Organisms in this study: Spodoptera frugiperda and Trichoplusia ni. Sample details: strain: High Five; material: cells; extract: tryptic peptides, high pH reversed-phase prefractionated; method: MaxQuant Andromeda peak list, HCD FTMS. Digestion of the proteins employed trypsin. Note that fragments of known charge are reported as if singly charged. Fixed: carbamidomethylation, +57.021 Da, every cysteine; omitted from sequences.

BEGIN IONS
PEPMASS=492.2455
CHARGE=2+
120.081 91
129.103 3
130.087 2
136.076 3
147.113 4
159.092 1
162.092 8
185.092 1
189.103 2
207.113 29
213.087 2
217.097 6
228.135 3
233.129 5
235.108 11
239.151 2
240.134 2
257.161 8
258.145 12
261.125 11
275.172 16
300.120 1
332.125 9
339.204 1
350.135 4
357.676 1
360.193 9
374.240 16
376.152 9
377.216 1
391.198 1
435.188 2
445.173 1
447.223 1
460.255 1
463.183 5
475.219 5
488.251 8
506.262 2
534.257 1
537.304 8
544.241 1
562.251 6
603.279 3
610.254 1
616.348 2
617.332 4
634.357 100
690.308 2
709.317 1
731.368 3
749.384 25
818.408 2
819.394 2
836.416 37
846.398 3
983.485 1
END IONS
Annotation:
immonium F: 120.081
y1-18: 129.103
y1-17: 130.087
immonium Y: 136.076
y1: 147.113
internal DP-28: 185.092
a2: 207.113
internal DP: 213.087
b2-18: 217.097
internal VQ: 228.135
internal PY-28: 233.129
b2: 235.108
y2-18: 257.161
y2-17: 258.145
internal PY: 261.125
y2: 275.172
internal SDP: 300.120
b3-18: 332.125
b3: 350.135
internal PYV: 360.193
y3: 374.240
internal DPY: 376.152
internal YVQ: 391.198
internal SDPY: 463.183
internal DPYV: 475.219
internal PYVQ: 488.251
y4: 537.304
b5: 610.254
y5-17: 617.332
y5: 634.357
b6: 709.317
y6-18: 731.368
y6: 749.384
y7-18: 818.408
y7-17: 819.394
y7: 836.416
p: 983.485
What it could be:
* FSDPYVQK - 99%
Theoretical neutral mass: 982.4760 Da | Precursor error: +0.5 ppm | Neutral mass: 982.476 Da | Order not shown by the fragments: none